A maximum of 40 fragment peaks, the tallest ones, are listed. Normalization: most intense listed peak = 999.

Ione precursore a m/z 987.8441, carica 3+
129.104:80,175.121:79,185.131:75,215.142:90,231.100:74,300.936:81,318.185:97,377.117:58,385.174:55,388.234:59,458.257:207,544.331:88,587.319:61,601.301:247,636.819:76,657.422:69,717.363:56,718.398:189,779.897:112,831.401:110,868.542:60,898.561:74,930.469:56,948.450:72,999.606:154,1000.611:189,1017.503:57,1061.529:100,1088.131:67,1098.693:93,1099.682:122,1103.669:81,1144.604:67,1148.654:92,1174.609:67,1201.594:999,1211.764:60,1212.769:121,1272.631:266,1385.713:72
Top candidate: ISKEEMTEILTEATLAPSSVNMQPWR, probability 90%
Modified residues: none
Theoretical neutral mass: 2960.4623 Da
Error: +16.2 ppm
Bond coverage: 12 of 25
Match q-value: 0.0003
Protein match: Nitroreductase family protein (RAK27_07095, A0AAW9K3Z7)
Position in protein: 26-51
Measured neutral mass: 2960.510 Da
Assignments:
1201.594	y10
1272.631	y11
601.301	y10 2+
779.897	b14-H2O 2+
831.401	y6
1061.529	b9
215.142	int. LT
175.121	y1
636.819	y11 2+
185.131	int. LA
231.100	int. TE
948.450	b8
1385.713	y12
1174.609	b10
587.319	b5
1017.503	y8
930.469	y7
717.363	y5

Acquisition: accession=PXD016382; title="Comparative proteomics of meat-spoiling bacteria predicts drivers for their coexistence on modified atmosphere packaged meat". Sample conditions: material: bacterial cells; medium: meat simulation medium; time: exponential growth phase. The enzyme used for digestion was trypsin. The mass spectrometer used was Q Exactive HF-X, with HCD as the fragmentation method.